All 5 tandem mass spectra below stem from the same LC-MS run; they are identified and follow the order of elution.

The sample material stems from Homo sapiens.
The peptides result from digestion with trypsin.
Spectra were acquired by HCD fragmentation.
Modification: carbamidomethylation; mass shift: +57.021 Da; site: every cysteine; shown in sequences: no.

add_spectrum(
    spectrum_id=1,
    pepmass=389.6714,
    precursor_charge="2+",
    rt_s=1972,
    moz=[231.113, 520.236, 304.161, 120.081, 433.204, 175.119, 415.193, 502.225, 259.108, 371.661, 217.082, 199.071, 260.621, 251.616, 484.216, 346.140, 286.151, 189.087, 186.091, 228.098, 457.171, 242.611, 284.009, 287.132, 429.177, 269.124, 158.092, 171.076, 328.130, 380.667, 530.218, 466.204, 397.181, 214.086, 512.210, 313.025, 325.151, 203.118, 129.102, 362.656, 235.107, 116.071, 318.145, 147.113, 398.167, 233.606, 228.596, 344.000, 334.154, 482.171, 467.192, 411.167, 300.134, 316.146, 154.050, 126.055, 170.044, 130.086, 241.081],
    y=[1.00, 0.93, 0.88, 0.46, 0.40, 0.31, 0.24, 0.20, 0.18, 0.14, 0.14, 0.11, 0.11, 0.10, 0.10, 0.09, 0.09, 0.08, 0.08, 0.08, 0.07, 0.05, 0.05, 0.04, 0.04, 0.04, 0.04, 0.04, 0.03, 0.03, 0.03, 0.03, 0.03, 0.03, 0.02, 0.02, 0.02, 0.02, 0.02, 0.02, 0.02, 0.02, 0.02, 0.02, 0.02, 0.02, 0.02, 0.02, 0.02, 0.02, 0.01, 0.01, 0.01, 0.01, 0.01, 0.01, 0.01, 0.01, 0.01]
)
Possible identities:
1) [-17.0265]-QFSEER 99%
Chemical formula: C33H47N9O13; Source protein: Flap endonuclease 1 (FEN1, P39748); Protein positions: 315-320; Protein's organism: Homo sapiens
Fragment assignments: 175.119 [y1] | 304.161 [y2] | 433.204 [y3] | 520.236 [y4] | 260.621 [y4++] | 334.154 [y5++] | 259.108 [b2] | 346.140 [b3] | 158.092 [y1-NH3] | 286.151 [y2-H2O] | 287.132 [y2-NH3] | 415.193 [y3-H2O] | 502.225 [y4-H2O] | 251.616 [y4-H2O++] | 325.151 [y5-H2O++] | 328.130 [b3-H2O] | 457.171 [b4-H2O] | 231.113 [a2] | 318.145 [a3] | 380.667 [precursor-H2O++] | 189.087 [int SE-CO] | 199.071 [int SE-H2O] | 217.082 [int SE] | 235.107 [int FS] | 120.081 [immonium F]

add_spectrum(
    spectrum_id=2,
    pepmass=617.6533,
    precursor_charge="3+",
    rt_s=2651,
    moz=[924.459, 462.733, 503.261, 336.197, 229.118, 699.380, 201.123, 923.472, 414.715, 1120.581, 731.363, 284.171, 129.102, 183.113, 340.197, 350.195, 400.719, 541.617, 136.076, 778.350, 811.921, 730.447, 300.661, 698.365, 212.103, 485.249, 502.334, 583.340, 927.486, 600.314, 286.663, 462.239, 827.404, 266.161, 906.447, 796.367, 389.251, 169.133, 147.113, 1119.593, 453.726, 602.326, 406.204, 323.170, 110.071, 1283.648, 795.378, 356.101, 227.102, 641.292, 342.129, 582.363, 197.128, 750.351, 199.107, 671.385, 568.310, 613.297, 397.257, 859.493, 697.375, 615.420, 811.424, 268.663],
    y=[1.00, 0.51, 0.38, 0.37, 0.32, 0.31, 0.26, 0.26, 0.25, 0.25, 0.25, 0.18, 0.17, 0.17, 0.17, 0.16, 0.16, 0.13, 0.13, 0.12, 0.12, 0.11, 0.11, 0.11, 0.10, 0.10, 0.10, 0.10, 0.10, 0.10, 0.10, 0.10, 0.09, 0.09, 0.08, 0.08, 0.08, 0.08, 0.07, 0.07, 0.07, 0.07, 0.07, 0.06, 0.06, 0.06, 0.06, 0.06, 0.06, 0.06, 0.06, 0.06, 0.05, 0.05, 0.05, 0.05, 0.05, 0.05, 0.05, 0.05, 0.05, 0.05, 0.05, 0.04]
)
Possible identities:
1) LDPNKYPVPEN[+0.9840]WLHK 99%
Chemical formula: C87H127N21O24; Source protein: Flap endonuclease 1 (FEN1, P39748); Protein positions: 263-277; Protein's organism: Homo sapiens
Fragment assignments: 147.113 [y1] | 284.171 [y2] | 397.257 [y3] | 583.340 [y4] | 698.365 [y5] | 827.404 [y6] | 924.459 [y7] | 462.733 [y7++] | 1120.581 [y9] | 1283.648 [y10] | 811.921 [y13++] | 541.617 [y13+++] | 229.118 [b2] | 568.310 [b5] | 731.363 [b6] | 414.715 [b7++] | 927.486 [b8] | 129.102 [y1-H2O] | 266.161 [y2-H2O] | 906.447 [y7-H2O] | 453.726 [y7-H2O++] | 503.261 [y8-H2O++] | 697.375 [y11-H2O++] | 406.204 [b7-NH3++] | 201.123 [a2] | 169.133 [int PV-CO] | 197.128 [int PV] | 199.107 [int PE-CO] | 212.103 [int PN] | 227.102 [int PE] | 340.197 [int PNK] | 342.129 [int PEN[+0.9840]] | 600.314 [int PNKYP] | 641.292 [int PEN[+0.9840]WL] | 699.380 [int PNKYPV] | 778.350 [int PEN[+0.9840]WLH] | 110.071 [immonium H] | 136.076 [immonium Y]

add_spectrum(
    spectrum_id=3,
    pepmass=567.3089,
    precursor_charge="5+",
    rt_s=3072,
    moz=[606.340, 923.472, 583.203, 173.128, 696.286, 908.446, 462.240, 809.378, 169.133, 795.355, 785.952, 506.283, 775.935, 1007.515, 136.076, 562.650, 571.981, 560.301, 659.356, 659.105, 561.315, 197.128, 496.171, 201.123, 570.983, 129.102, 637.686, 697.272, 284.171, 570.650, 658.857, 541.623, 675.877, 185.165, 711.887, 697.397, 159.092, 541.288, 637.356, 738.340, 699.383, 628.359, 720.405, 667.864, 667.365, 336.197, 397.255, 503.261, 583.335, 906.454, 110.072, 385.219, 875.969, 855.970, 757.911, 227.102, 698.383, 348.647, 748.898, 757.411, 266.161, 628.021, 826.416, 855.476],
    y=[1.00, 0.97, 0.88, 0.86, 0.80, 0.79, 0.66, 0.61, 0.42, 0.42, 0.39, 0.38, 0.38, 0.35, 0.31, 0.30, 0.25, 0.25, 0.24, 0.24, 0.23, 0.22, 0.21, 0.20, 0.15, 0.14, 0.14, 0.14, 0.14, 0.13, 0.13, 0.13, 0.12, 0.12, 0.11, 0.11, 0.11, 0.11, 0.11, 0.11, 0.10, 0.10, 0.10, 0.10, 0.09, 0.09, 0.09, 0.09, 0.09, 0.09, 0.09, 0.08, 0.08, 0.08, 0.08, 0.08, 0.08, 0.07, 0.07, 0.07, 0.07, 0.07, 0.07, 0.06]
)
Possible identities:
1) SIEEIVRRLDPNKYPVPENWLHK 90%
Chemical formula: C129H202N36O36; Source protein: Flap endonuclease 1 (FEN1, P39748); Protein positions: 255-277; Protein's organism: Homo sapiens
Fragment assignments: 284.171 [y2] | 397.255 [y3] | 583.335 [y4] | 826.416 [y6] | 923.472 [y7] | 462.240 [y7++] | 560.301 [y9++] | 541.288 [y13+++] | 201.123 [b2] | 606.340 [b10++] | 711.887 [b12++] | 775.935 [b13++] | 571.981 [b14+++] | 637.356 [b16+++] | 129.102 [y1-H2O] | 266.161 [y2-H2O] | 906.454 [y7-NH3] | 503.261 [y8-NH3++] | 173.128 [a2] | 385.219 [int RLD] | 699.383 [int PNKYPV] | 110.072 [immonium H] | 136.076 [immonium Y] | 159.092 [immonium W] | 541.623 [y13+++ isotope] | 637.686 [b16+++ isotope]

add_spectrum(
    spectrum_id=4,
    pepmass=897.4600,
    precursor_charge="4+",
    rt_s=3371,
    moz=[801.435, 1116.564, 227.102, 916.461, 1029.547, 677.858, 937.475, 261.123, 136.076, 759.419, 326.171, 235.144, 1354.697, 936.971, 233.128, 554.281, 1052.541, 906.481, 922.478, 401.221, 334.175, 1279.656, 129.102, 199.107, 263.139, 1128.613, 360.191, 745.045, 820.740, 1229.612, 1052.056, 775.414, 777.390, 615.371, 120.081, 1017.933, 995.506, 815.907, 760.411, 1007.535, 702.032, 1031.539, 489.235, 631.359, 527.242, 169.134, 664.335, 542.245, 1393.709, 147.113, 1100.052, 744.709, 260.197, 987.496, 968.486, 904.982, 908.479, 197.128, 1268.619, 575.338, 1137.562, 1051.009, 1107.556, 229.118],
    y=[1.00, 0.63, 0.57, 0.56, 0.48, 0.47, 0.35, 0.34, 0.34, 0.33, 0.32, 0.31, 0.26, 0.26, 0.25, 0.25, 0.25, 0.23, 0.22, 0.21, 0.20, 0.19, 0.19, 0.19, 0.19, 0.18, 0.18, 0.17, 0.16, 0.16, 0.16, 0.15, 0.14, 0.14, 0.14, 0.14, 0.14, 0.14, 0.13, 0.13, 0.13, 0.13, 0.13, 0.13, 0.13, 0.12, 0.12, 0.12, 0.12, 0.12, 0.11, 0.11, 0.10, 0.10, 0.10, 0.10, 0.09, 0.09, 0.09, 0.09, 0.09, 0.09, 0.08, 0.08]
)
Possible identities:
1) YPVPENWLHKEAHQLFLEPEVLDPESVELK selected as M+1 90%
Chemical formula: C167H249N39O49; Source protein: Flap endonuclease 1 (FEN1, P39748); Protein positions: 268-297; Protein's organism: Homo sapiens
Fragment assignments: 147.113 [y1] | 260.197 [y2] | 575.338 [y5] | 801.435 [y7] | 401.221 [y7++] | 916.461 [y8] | 1029.547 [y9] | 1128.613 [y10] | 1354.697 [y12] | 677.858 [y12++] | 261.123 [b2] | 360.191 [b3] | 995.506 [b16++] | 1116.564 [b18++] | 744.709 [b18+++] | 1229.612 [b20++] | 129.102 [y1-H2O] | 1052.541 [y18-H2O++] | 1107.556 [b18-H2O++] | 233.128 [a2] | 169.134 [int PV-CO] | 197.128 [int PV] | 199.107 [int PE-CO] | 227.102 [int PE] | 229.118 [int EV] | 326.171 [int VPE] | 542.245 [int PESVE] | 554.281 [int PEVLD] | 120.081 [immonium F] | 136.076 [immonium Y] | 745.045 [b18+++ isotope]

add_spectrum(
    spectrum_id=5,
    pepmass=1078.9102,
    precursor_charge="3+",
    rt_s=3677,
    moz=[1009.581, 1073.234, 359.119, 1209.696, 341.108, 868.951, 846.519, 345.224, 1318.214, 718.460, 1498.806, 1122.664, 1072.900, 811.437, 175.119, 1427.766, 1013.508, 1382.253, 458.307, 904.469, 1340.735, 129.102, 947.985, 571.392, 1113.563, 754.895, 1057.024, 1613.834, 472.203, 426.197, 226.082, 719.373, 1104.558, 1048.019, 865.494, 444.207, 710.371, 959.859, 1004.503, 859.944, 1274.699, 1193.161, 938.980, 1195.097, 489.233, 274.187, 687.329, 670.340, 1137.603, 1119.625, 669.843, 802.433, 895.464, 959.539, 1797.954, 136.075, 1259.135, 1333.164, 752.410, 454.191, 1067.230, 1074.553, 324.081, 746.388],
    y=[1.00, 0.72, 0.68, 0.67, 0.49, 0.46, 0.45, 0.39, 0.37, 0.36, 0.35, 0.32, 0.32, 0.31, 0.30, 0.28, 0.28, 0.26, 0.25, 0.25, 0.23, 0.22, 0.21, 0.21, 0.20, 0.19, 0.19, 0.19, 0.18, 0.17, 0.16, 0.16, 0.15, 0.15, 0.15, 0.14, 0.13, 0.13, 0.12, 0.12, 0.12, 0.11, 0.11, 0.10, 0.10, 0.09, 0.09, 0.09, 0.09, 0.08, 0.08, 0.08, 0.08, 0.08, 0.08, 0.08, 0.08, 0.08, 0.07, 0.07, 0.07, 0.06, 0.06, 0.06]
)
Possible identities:
1) ENDIKSYFGRKVAIDASMSIYQFLIAVR 90%
Chemical formula: C147H232N38O42S; Source protein: Flap endonuclease 1 (FEN1, P39748); Protein positions: 20-47; Protein's organism: Homo sapiens
Fragment assignments: 175.119 [y1] | 274.187 [y2] | 345.224 [y3] | 458.307 [y4] | 571.392 [y5] | 718.460 [y6] | 846.519 [y7] | 1009.581 [y8] | 1122.664 [y9] | 1209.696 [y10] | 1340.735 [y11] | 1427.766 [y12] | 1498.806 [y13] | 1613.834 [y14] | 1797.954 [y16] | 1119.625 [y20++] | 1193.161 [y21++] | 1274.699 [y22++] | 1318.214 [y23++] | 1382.253 [y24++] | 359.119 [b3] | 472.203 [b4] | 687.329 [b6] | 669.843 [b11++] | 719.373 [b12++] | 754.895 [b13++] | 811.437 [b14++] | 868.951 [b15++] | 904.469 [b16++] | 947.985 [b17++] | 1013.508 [b18++] | 1057.024 [b19++] | 1113.563 [b20++] | 1195.097 [b21++] | 1259.135 [b22++] | 226.082 [b2-H2O] | 341.108 [b3-H2O] | 454.191 [b4-H2O] | 710.371 [b12-H2O++] | 746.388 [b13-NH3++] | 802.433 [b14-H2O++] | 859.944 [b15-H2O++] | 895.464 [b16-H2O++] | 938.980 [b17-H2O++] | 1004.503 [b18-H2O++] | 1048.019 [b19-H2O++] | 1104.558 [b20-H2O++] | 444.207 [a4] | 1072.900 [precursor-H2O+++] | 1073.234 [precursor-NH3+++] | 136.075 [immonium Y] | 670.340 [b11++ isotope]